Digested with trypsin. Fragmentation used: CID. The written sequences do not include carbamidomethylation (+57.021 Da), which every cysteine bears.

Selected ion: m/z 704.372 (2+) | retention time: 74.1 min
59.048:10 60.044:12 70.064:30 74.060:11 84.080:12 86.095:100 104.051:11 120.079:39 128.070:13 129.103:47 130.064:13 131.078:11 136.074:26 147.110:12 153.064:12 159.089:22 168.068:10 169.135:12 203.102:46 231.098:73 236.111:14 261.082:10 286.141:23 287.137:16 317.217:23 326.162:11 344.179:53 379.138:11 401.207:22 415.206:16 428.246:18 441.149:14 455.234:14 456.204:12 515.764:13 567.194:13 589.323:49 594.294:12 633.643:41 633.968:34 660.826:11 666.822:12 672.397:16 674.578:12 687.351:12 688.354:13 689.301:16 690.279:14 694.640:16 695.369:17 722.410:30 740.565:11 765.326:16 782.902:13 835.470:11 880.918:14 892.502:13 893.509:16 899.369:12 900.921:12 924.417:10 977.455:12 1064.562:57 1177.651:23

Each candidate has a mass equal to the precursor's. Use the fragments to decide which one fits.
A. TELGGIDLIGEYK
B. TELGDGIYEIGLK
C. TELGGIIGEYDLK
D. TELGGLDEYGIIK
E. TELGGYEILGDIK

TELGDGIYEIGLK, choice B.

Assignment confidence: 99%
Peak labels: a1 74.060, immonium K-17 84.080, immonium L/I 86.095, y1-18 129.103, immonium Y 136.074, y1 147.110, a2 203.102, b2 231.098, int. LGD 286.141, y3 317.217, b3 344.179, b4 401.207, y11^2 589.323, prec-18^2 695.369, y6 722.410, y8 892.502, y10 1064.562, y11 1177.651